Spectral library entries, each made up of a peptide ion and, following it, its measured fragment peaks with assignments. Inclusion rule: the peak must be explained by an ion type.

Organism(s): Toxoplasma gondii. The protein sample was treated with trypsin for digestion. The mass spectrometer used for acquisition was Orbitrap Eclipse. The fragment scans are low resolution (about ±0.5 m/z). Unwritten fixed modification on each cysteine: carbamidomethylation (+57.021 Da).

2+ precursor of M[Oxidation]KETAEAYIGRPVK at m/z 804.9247
276.20 -- 491 b2
343.28 -- 187 y3
387.23 -- 165 b3-H2O
405.27 -- 418 b3
556.43 -- 561 y5
557.34 -- 141 y5 iso1
559.26 -- 120 b5-H2O
577.28 -- 146 b5
669.50 -- 428 y6
731.74 -- 230 y13 2+
796.11 -- 441 prec-H2O 2+
832.58 -- 622 y7
833.54 -- 217 y7 iso1
903.65 -- 694 y8
904.59 -- 349 y8 iso1
1032.67 -- 630 y9
1033.70 -- 320 y9 iso1
1103.77 -- 510 y10
1104.73 -- 292 y10 iso1
1204.80 -- 999 y11
1205.80 -- 581 y11 iso1
1333.83 -- 848 y12
1334.80 -- 452 y12 iso1
Certainty: near certain